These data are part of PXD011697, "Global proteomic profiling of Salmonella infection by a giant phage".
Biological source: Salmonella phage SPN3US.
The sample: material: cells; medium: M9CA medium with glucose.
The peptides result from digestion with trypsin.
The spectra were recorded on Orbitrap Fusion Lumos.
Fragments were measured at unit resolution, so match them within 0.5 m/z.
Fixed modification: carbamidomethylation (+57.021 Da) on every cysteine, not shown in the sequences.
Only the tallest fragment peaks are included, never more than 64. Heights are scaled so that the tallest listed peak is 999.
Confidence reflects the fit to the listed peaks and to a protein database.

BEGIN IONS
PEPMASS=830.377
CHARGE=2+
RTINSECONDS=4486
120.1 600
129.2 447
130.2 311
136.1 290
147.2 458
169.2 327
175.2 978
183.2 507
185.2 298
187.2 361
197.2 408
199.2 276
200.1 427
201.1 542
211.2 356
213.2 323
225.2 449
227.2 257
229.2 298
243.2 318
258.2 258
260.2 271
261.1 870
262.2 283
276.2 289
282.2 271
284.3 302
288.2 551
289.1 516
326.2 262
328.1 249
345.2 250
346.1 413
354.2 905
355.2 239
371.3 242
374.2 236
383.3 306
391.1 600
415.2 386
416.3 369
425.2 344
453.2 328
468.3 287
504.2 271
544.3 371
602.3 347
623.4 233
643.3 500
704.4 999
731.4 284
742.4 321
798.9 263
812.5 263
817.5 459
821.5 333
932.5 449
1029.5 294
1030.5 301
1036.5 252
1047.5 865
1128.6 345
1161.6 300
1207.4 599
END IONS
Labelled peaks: 175.2 y1+ +R | 288.2 y2+ +I | 544.3 y4+ +QQ | 704.4 y5+ +C | 817.5 y6+ +I | 932.5 y7+ +D | 1047.5 y8+ +D | 1207.4 y9+ +C | 225.2 b2+ +[Gln->pyro-Glu]-QL | 354.2 b3+ +E | 453.2 b4+ +V | 1029.5 y8-H2O+ | 197.2 a2+ | 326.2 a3+ | 425.2 a4+ | 821.5 parent-H2O++ | 355.2 b3+ iso1
Peptide call: [Gln->pyro-Glu]-QLEVCDDICQQIR - confident
Chemical formula: C67H110N20O25S2; Calculated monoisotopic mass: 1658.7392 Da; Explained intensity: 35%; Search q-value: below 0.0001